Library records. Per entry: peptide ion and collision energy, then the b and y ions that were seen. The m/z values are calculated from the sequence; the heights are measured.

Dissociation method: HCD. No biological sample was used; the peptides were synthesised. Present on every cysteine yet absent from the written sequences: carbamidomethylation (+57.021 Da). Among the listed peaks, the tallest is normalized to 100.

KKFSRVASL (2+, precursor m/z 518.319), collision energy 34
- 132.102 9.0 <y1>
- 219.134 8.0 <y2>
- 257.197 8.0 <b2>
- 404.266 2.0 <b3>
- 409.256 6.0 <b7++>
- 452.772 5.0 <b8++>
- 454.272 15.0 <y8++>
- 545.341 2.0 <y5>
- 632.373 18.0 <y6>
- 647.399 1.0 <b5>
- 779.441 100.0 <y7>
- 817.504 2.0 <b7>
- 907.536 45.0 <y8>

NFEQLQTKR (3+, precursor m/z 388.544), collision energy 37
- 175.119 100.0 <y1>
- 202.634 4.0 <y3++>
- 262.119 4.0 <b2>
- 266.664 4.0 <y4++>
- 303.214 35.0 <y2>
- 323.206 13.0 <y5++>
- 387.235 14.0 <y6++>
- 391.161 1.0 <b3>
- 404.262 93.0 <y3>
- 451.756 2.0 <y7++>
- 525.291 2.0 <y8++>
- 532.320 81.0 <y4>
- 645.404 55.0 <y5>
- 773.463 12.0 <y6>
- 902.505 4.0 <y7>

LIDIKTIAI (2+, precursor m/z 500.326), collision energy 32
- 132.102 52.0 <y1>
- 203.139 34.0 <y2>
- 227.175 53.0 <b2>
- 342.202 38.0 <b3>
- 399.260 3.0 <b7++>
- 417.271 4.0 <y4>
- 455.286 6.0 <b4>
- 545.366 35.0 <y5>
- 583.381 4.0 <b5>
- 658.450 25.0 <y6>
- 684.429 23.0 <b6>
- 773.477 100.0 <y7>
- 797.513 5.0 <b7>
- 868.550 14.0 <b8>
- 886.561 15.0 <y8>

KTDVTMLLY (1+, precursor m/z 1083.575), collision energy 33
- 230.150 9.0 <b2>
- 295.165 4.0 <y2>
- 345.177 24.0 <b3>
- 444.245 30.0 <b4>
- 545.293 22.0 <b5>
- 676.333 51.0 <b6>
- 789.417 100.0 <b7>
- 902.502 66.0 <b8>

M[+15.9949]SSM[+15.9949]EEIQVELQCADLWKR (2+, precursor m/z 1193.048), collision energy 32
- 175.119 42.0 <y1>
- 235.075 32.0 <b2>
- 303.214 19.0 <y2>
- 322.107 9.0 <b3>
- 469.142 12.0 <b4>
- 489.293 28.0 <y3>
- 598.185 10.0 <b5>
- 602.377 57.0 <y4>
- 717.404 14.0 <y5>
- 727.227 23.0 <b6>
- 788.441 18.0 <y6>
- 840.311 13.0 <b7>
- 894.459 6.0 <y14++>
- 948.472 44.0 <y7>
- 968.370 9.0 <b8>
- 1032.498 6.0 <y16++>
- 1067.438 8.0 <b9>
- 1076.531 50.0 <y8>
- 1189.615 61.0 <y9>
- 1196.481 4.0 <b10>
- 1318.657 100.0 <y10>
- 1417.726 69.0 <y11>
- 1545.784 73.0 <y12>
- 1658.868 36.0 <y13>
- 1787.911 14.0 <y14>
- 1916.953 6.0 <y15>

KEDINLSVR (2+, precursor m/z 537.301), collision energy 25
- 175.119 10.0 <y1>
- 258.145 9.0 <b2>
- 274.187 2.0 <y2>
- 361.219 11.0 <y3>
- 373.172 14.0 <b3>
- 474.303 8.0 <y4>
- 486.256 7.0 <b4>
- 588.346 30.0 <y5>
- 600.299 2.0 <b5>
- 701.430 28.0 <y6>
- 713.383 3.0 <b6>
- 800.415 2.0 <b7>
- 816.457 69.0 <y7>
- 899.483 5.0 <b8>
- 945.500 100.0 <y8>

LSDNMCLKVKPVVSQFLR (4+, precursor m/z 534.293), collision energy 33
- 175.119 11.0 <y1>
- 201.123 22.0 <b2>
- 288.203 7.0 <y2>
- 325.685 1.0 <y5++>
- 375.219 1.0 <y6++>
- 435.271 18.0 <y3>
- 473.279 46.0 <y8++>
- 525.313 5.0 <y13+++>
- 537.327 16.0 <y9++>
- 561.234 1.0 <b5>
- 563.330 16.0 <y4>
- 568.993 8.0 <y14+++>
- 586.861 3.0 <y10++>
- 607.008 21.0 <y15+++>
- 616.323 1.0 <b16+++>
- 645.350 37.0 <y16+++>
- 650.362 72.0 <y5>
- 650.909 11.0 <y11++>
- 674.361 100.0 <y17+++>
- 707.451 10.0 <y12++>
- 721.264 4.0 <b6>
- 749.430 58.0 <y6>
- 787.466 28.0 <y13++>
- 848.499 15.0 <y7>
- 852.986 17.0 <y14++>
- 910.008 11.0 <y15++>
- 945.552 70.0 <y8>
- 967.521 2.0 <y16++>
- 1073.647 5.0 <y9>
- 1172.715 3.0 <y10>

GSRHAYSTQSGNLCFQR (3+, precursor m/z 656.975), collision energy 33
- 175.119 48.0 <y1>
- 255.133 25.0 <b5++>
- 301.162 18.0 <b3>
- 303.178 17.0 <y2>
- 336.664 39.0 <b6++>
- 380.180 25.0 <b7++>
- 430.704 16.0 <b8++>
- 438.221 27.0 <b4>
- 450.246 24.0 <y3>
- 494.733 12.0 <b9++>
- 509.258 58.0 <b5>
- 610.277 80.0 <y4>
- 623.782 19.0 <b12++>
- 672.321 59.0 <b6>
- 723.361 37.0 <y5>
- 759.353 25.0 <b7>
- 837.404 31.0 <y6>
- 860.401 20.0 <b8>
- 894.425 73.0 <y7>
- 981.457 100.0 <y8>
- 1109.516 38.0 <y9>

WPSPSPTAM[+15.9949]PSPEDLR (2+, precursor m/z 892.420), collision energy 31
- 175.119 11.0 <y1>
- 284.139 17.0 <b2>
- 288.203 100.0 <y2>
- 371.171 52.0 <b3>
- 403.230 6.0 <y3>
- 555.256 10.0 <b5>
- 615.295 47.0 <y11++>
- 629.325 13.0 <y5>
- 707.338 30.0 <y13++>
- 716.357 4.0 <y6>
- 750.854 17.0 <y14++>
- 799.380 29.0 <y15++>
- 813.410 76.0 <y7>
- 960.445 20.0 <y8>
- 971.429 4.0 <b9>
- 1031.483 11.0 <y9>
- 1132.530 7.0 <y10>
- 1155.514 2.0 <b11>
- 1229.583 28.0 <y11>
- 1316.615 12.0 <y12>
- 1413.668 22.0 <y13>
- 1496.636 9.0 <b14>
- 1500.700 15.0 <y14>

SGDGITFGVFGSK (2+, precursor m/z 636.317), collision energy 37
- 145.061 52.0 <b2>
- 147.113 13.0 <y1>
- 234.145 19.0 <y2>
- 260.088 28.0 <b3>
- 291.166 53.0 <y3>
- 317.109 53.0 <b4>
- 430.193 7.0 <b5>
- 438.235 100.0 <y4>
- 531.241 2.0 <b6>
- 537.303 13.0 <y5>
- 564.290 1.0 <y11++>
- 594.325 54.0 <y6>
- 678.309 1.0 <b7>
- 741.393 37.0 <y7>
- 842.441 83.0 <y8>
- 955.525 5.0 <y9>
- 1012.546 7.0 <y10>
- 1127.573 2.0 <y11>

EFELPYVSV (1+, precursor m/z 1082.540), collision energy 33
- 118.086 2.0 <y1>
- 205.118 20.0 <y2>
- 277.118 76.0 <b2>
- 304.187 21.0 <y3>
- 406.161 100.0 <b3>
- 467.250 5.0 <y4>
- 519.245 11.0 <b4>
- 564.303 78.0 <y5>
- 616.298 11.0 <b5>
- 677.387 10.0 <y6>
- 779.361 6.0 <b6>
- 878.429 3.0 <b7>

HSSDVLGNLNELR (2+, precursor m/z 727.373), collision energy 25
- 225.098 100.0 <b2>
- 427.157 25.0 <b4>
- 526.226 50.0 <b5>
- 639.310 50.0 <b6>
- 815.437 75.0 <y7>
- 928.521 75.0 <y8>
- 1027.589 25.0 <y9>
- 1229.648 100.0 <y11>
- 1316.680 75.0 <y12>

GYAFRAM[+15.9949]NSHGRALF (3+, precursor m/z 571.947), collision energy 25
- 221.092 25.0 <b2>
- 711.857 25.0 <y12++>
- 747.375 100.0 <y13++>

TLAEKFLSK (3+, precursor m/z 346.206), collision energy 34
- 147.113 55.0 <y1>
- 215.139 20.0 <b2>
- 234.145 100.0 <y2>
- 311.700 6.0 <y5++>
- 347.229 54.0 <y3>
- 376.221 3.0 <y6++>
- 411.740 21.0 <y7++>
- 468.282 2.0 <y8++>
- 494.297 65.0 <y4>
- 622.392 52.0 <y5>
- 751.435 23.0 <y6>
- 822.472 15.0 <y7>